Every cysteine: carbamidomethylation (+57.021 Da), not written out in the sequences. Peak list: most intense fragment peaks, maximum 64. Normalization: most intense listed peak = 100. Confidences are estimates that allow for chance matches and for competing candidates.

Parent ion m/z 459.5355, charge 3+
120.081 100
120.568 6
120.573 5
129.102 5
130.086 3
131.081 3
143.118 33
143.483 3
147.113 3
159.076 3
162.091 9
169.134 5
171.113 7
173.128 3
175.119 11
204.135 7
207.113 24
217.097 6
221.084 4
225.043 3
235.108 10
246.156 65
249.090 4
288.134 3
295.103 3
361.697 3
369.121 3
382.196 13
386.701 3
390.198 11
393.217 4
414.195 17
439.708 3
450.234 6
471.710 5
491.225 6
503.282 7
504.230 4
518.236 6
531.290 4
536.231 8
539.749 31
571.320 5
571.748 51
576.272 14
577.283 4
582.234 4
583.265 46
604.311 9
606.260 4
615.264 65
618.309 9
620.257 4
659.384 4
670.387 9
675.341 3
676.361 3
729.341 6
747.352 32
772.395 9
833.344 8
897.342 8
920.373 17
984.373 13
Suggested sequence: FSAEDM[Oxidation]RYDAR
Match confidence: 0.99
Modified residues: oxidation on M6; Calculated monoisotopic mass: 1375.5827 Da; Matched intensity: 60%; Backbone bonds with an ion: 7 of 10; Stretches of unproven order: M6-D9
Explained peaks: 120.081 immonium F, 131.081 int SA-CO, 159.076 int SA, 175.119 y1, 207.113 a2, 217.097 b2-H2O, 235.108 b2, 246.156 y2, 288.134 b3-H2O, 382.196 y6-CH4SO(2+), 414.195 y6(2+), 439.708 y7-CH4SO(2+), 471.710 y7(2+), 504.230 y8-CH4SO(2+), 536.231 y8(2+), 539.749 y9-CH4SO(2+), 571.748 y9(2+), 582.234 int DM[Oxidation]RY, 583.265 y10-CH4SO(2+), 606.260 y10-H2O(2+), 615.264 y10(2+)

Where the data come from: Protein digestion was performed with trypsin. MS/MS acquired on Orbitrap Ascend.